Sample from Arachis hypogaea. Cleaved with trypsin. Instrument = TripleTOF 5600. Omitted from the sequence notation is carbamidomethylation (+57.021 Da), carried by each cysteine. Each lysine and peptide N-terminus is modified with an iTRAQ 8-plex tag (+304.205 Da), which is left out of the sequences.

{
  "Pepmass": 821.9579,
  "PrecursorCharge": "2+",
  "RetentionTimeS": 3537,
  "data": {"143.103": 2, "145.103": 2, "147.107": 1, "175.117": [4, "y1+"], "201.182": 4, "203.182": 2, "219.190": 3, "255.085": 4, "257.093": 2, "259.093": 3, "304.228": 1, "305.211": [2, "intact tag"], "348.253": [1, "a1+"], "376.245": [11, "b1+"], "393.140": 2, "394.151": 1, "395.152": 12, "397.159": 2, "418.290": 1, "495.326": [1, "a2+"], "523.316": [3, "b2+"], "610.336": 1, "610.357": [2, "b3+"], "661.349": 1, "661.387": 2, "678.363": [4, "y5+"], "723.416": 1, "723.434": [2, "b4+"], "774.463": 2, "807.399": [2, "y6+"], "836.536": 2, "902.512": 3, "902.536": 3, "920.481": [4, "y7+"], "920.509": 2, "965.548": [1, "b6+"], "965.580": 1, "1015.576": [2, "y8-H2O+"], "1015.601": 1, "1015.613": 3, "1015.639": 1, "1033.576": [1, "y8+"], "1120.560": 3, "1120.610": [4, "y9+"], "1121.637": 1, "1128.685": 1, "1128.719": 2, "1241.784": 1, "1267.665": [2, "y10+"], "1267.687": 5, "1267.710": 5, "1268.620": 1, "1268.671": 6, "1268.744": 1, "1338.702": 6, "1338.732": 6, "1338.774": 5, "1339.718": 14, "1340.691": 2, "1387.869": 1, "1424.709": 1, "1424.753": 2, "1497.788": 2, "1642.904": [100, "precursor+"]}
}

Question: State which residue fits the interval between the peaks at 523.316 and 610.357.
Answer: The gap amounts to 87.041; the matching residue is serine (S) at residue mass 87.032.

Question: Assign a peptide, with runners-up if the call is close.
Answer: AFSIIEQVFER
Chance of being right: 99%
Other contenders: -